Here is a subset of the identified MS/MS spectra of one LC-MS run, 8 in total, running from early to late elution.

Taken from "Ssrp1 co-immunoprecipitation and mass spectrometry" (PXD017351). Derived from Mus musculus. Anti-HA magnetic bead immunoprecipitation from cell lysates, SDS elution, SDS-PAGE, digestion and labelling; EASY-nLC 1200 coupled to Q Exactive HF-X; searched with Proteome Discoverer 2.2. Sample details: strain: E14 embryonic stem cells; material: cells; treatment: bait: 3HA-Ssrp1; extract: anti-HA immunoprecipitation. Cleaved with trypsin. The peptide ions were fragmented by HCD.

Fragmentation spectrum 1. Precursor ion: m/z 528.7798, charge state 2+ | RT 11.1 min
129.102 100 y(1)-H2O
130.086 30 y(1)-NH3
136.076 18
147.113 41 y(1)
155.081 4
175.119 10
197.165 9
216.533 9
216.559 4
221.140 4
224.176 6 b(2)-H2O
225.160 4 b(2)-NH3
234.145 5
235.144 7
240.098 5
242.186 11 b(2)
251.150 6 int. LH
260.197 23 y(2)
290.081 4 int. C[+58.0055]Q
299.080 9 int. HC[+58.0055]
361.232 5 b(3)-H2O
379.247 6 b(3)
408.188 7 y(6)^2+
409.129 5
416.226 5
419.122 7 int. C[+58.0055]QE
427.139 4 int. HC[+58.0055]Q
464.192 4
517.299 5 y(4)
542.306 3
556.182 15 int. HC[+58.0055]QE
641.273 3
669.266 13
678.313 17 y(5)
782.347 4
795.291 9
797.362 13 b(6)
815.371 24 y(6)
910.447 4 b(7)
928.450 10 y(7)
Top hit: KLHC[+58.0055]QELK
Estimated confidence: 90%

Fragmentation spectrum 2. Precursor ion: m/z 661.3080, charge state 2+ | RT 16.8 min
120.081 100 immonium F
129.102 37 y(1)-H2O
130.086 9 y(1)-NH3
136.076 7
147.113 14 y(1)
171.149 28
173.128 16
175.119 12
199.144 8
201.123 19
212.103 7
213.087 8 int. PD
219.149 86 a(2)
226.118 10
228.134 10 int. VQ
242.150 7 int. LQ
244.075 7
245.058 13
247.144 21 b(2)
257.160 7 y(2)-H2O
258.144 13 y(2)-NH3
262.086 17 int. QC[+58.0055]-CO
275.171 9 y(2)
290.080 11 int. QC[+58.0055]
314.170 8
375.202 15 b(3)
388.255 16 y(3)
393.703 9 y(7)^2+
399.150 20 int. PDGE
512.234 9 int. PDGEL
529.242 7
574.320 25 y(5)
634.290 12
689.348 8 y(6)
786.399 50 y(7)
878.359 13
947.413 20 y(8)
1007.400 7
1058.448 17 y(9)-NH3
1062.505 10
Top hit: FVQC[+58.0055]PDGELQK
Estimated confidence: 90%

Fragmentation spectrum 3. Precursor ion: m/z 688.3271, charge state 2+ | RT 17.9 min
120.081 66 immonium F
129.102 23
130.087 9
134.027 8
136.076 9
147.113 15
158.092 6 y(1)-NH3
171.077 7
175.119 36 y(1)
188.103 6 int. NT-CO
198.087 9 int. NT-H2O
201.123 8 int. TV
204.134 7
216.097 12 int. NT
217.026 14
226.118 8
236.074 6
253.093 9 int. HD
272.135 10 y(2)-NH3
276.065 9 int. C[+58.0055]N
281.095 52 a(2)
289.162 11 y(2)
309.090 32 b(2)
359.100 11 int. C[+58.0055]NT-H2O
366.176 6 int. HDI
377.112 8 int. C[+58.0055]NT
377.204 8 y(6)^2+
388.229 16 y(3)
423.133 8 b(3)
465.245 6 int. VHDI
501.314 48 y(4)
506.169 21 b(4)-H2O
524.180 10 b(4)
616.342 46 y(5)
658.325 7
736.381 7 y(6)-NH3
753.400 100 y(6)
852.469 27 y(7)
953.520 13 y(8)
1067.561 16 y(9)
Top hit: FC[+58.0055]NTVHDIVNR
Estimated confidence: 90%

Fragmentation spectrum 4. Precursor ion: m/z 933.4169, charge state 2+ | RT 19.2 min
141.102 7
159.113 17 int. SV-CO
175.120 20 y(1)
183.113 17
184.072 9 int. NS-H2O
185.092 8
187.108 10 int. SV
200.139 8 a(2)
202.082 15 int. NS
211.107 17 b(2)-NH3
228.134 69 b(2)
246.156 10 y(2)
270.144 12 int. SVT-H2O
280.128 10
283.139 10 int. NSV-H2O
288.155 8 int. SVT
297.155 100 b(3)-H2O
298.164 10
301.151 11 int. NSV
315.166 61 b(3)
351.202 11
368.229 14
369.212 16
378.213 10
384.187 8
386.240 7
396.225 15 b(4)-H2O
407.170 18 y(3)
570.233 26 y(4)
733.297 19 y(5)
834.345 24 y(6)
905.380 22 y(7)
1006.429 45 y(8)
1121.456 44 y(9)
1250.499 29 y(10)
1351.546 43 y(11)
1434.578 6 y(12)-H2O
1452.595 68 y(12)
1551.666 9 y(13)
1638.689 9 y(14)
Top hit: LNSVTTEDTATYYC[+58.0055]AR
Estimated confidence: 90%

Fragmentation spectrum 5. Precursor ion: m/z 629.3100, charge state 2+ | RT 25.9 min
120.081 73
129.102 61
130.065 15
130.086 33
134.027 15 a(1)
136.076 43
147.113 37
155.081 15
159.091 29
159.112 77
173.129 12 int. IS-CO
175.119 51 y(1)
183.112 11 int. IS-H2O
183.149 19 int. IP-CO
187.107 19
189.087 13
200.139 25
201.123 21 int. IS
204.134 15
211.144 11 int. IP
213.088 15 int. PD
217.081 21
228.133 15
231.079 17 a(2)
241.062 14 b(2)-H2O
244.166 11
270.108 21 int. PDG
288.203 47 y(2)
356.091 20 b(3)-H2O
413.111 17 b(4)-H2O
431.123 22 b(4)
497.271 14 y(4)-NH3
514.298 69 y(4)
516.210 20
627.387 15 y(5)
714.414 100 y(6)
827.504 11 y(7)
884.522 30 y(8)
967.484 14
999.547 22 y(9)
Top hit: C[+58.0055]PDGISIPELR
Estimated confidence: 90%

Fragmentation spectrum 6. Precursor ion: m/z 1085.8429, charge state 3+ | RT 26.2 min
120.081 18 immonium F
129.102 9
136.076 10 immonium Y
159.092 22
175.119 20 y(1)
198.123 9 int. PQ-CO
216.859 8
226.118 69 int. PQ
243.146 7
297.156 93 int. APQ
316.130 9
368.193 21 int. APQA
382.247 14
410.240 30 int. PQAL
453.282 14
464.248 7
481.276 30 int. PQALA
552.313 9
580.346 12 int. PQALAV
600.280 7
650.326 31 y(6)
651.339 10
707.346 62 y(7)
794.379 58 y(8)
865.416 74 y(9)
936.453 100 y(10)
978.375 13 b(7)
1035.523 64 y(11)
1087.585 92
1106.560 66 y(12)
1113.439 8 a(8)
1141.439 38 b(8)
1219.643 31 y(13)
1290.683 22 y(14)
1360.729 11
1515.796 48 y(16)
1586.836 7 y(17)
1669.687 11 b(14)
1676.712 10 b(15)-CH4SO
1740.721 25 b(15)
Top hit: FC[+58.0055]QEFQHYPAM[+15.9949]GGVAPQALAVAASGPGSSFR
Estimated confidence: 90%

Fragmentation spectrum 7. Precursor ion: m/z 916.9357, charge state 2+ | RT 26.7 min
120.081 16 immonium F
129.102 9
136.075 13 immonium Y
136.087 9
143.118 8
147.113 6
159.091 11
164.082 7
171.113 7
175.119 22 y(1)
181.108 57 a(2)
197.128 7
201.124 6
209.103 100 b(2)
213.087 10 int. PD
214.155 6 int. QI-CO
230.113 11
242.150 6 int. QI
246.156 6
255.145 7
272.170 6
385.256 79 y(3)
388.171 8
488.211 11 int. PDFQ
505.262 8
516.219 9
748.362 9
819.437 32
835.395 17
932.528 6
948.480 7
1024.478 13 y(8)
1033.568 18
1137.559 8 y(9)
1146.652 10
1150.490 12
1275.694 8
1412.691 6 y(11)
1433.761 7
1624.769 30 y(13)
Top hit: HAPDFQITYC[+58.0055]VDPLR
Estimated confidence: 90%

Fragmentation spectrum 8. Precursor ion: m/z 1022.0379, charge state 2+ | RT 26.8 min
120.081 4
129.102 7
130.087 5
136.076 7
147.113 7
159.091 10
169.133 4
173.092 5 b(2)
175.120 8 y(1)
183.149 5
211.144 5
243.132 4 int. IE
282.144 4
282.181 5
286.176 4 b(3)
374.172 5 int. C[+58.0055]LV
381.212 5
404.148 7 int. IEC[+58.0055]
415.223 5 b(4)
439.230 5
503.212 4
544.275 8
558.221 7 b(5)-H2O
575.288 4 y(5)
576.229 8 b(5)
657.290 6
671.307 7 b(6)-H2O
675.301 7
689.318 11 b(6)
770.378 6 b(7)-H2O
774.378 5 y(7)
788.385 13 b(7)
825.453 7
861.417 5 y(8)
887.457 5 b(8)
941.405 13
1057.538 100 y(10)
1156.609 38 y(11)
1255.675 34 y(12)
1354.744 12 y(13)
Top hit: TAIEC[+58.0055]LVVVPVSQASANQR
Estimated confidence: 90%